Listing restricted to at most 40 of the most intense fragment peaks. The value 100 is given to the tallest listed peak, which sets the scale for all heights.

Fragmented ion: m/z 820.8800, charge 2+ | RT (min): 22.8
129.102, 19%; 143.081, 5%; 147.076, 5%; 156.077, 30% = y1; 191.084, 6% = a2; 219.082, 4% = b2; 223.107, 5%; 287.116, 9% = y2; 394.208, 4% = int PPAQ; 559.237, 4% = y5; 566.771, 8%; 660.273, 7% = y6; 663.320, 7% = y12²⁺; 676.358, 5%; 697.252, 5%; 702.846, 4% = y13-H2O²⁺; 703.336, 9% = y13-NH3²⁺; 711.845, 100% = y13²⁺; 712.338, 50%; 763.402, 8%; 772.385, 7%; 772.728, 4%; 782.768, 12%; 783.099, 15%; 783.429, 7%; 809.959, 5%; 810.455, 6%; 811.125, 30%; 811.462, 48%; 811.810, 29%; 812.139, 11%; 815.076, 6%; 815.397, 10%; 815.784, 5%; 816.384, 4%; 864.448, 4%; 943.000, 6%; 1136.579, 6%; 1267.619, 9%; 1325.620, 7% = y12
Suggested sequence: SMPPAQQQITSGQMH
ID confidence: 90%
Modifications: none
Molecular formula: C67H109N21O23S2
Theoretical neutral mass: 1639.7447 Da
Mass error: +0.5 ppm
Share of listed intensity explained: 37%
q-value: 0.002
Stretches of unproven order: S1-M2, P4-I9, S11-Q13

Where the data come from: Species: Homo sapiens. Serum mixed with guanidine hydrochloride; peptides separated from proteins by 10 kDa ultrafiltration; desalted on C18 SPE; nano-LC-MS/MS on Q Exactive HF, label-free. Prep note: protease digestion skipped. Instrument = Q Exactive HF.